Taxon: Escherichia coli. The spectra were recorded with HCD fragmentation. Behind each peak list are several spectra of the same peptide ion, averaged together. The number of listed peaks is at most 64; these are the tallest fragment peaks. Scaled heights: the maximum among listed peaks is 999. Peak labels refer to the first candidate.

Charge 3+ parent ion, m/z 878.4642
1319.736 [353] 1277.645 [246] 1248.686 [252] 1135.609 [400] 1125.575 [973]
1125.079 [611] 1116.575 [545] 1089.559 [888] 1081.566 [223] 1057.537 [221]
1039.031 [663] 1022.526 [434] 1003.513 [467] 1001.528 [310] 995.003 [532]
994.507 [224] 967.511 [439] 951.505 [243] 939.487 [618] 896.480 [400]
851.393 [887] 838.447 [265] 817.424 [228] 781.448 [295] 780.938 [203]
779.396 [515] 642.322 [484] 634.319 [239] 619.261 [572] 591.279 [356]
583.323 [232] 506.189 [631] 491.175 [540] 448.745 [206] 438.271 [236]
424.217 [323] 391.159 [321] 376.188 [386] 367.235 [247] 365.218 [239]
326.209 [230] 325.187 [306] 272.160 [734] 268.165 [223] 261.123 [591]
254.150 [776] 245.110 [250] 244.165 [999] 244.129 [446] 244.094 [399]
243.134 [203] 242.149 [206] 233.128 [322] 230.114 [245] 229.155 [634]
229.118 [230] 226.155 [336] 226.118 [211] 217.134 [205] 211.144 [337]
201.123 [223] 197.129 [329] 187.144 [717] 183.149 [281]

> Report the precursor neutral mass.
Evaluating 3 × (m/z − 1.00728) gives 2632.371 Da.

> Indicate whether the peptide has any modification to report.
Modifications to report: none.

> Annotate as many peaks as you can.
424.217 → y4
951.505 → y8
1022.526 → y9
1135.609 → y10
1248.686 → y11
1319.736 → y12
780.938 → y14(2+)
838.447 → y15(2+)
939.487 → y17(2+)
1003.513 → y18(2+)
1039.031 → y19(2+)
1089.559 → y20(2+)
1125.079 → y21(2+)
272.160 → b3
994.507 → y18-H2O(2+)
995.003 → y18-NH3(2+)
1116.575 → y21-NH3(2+)
254.150 → b3-H2O
367.235 → b4-H2O
438.271 → b5-H2O
1125.575 → b22-NH3(2+)
244.165 → a3
201.123 → DL-CO internal
226.118 → ATA-H2O internal
229.118 → DL internal
242.149 → LQ internal
243.134 → LE internal
244.094 → EGG internal
244.129 → ATA internal
781.448 → y14(2+) isotope

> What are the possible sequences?
GLTLATAQSDDLQALLAERLEGGYK 0.99

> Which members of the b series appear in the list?
b3.